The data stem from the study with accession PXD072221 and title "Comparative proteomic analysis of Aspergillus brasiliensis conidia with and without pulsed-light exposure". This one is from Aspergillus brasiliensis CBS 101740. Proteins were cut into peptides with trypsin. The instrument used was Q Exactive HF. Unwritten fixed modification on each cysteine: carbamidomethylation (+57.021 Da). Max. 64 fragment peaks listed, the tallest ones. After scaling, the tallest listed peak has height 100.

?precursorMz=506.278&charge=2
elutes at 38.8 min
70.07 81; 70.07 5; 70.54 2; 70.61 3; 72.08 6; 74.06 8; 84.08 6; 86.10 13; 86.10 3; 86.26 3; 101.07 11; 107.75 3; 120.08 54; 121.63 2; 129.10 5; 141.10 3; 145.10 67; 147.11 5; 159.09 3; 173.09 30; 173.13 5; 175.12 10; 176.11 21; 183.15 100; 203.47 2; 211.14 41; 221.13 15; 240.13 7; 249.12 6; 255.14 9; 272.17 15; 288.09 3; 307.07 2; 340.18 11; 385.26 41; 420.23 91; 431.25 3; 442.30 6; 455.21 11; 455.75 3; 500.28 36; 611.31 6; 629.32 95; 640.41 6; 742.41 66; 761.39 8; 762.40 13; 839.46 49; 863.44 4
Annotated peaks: 183.15 [PL-CO internal]; 629.32 [y5]; 420.23 [y7^2+]; 70.07 [P immonium]; 145.10 [a2]; 742.41 [y6]; 839.46 [y7]; 385.26 [y3]; 211.14 [PL internal]; 500.28 [y4]; 173.09 [b2]; 272.17 [y2]; 86.10 [L/I immonium]; 340.18 [PLE internal]; 175.12 [y1]; 255.14 [y2-NH3]; 74.06 [a1]; 611.31 [y5-H2O]; 455.75 [y8^2+]
Best match: TAPLEDLPR
Chance of being right: 99%
Other contenders: none
Modified residues: none
Chemical formula: C44H74N12O15
Backbone bonds with an ion: 8 of 8
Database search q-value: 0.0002
Precursor neutral mass: 1010.541 Da
Order not shown by the fragments: none